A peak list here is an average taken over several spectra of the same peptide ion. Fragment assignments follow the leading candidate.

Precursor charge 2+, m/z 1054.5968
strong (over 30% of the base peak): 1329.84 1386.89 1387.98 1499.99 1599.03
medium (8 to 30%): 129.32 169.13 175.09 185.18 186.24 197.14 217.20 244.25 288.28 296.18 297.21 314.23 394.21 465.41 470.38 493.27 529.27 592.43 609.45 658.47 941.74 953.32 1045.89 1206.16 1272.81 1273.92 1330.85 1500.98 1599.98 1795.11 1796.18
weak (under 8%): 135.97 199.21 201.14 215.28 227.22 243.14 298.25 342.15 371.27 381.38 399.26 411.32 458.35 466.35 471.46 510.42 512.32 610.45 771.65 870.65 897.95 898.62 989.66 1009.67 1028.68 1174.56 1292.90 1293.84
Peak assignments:
ion	m/z
y_1	175.09
y_2	288.28
y_4	529.27
y_5	658.47
y_6	771.65
y_7	870.65
y_8	941.74
y_9	1028.68
y_11	1272.81
y_12	1329.84
y_13	1386.89
y_14	1499.99
y_15	1599.03
y_17	1795.11
b_3	314.23
b_4	411.32
b_5	510.42
b_6	609.45
y_4-NH3	512.32
y_18-H2O^2	953.32
b_2-NH3	169.13
b_3-H2O	296.18
b_4-NH3	394.21
b_5-NH3	493.27
b_6-NH3	592.43
precursor-H2O^2	1045.89
y_11 iso1	1273.92
y_12 iso1	1330.85
y_13 iso1	1387.98
y_14 iso1	1500.98
y_15 iso1	1599.98
y_17 iso1	1796.18
Best match: QGQPVVIGGPFSAVIEQIIR
Conf.: 0.99
Modified residues: none
Elemental formula: C96H158N26O27
Share of listed intensity explained: 69%
Bond coverage: 15 of 19

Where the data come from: The origin of the sample is Zea mays. The data were collected using HCD fragmentation. MS2 resolution: low (0.5 m/z tolerance).